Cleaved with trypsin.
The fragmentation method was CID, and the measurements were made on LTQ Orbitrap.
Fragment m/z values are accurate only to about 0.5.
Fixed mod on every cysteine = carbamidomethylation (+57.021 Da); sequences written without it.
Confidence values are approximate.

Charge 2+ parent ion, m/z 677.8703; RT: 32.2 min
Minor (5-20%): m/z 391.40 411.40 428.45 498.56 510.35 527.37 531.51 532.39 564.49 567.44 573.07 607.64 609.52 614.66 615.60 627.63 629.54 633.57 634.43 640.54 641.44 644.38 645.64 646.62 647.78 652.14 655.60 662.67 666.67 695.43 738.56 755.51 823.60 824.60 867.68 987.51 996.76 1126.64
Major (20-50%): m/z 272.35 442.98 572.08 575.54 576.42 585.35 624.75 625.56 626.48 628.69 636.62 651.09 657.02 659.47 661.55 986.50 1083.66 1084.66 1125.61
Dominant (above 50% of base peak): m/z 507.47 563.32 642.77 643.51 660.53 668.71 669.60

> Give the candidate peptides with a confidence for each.
VIEEEEVVRPR, confident, 99%

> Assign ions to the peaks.
y2 = 272.35, y3 = 428.45, y4 = 527.37, y6 = 755.51, y7++ = 442.98, y8++ = 507.47, y9++ = 572.08, b9 = 1083.66, y4-NH3 = 510.35, precursor-H2O++ = 668.71, b9 13C = 1084.66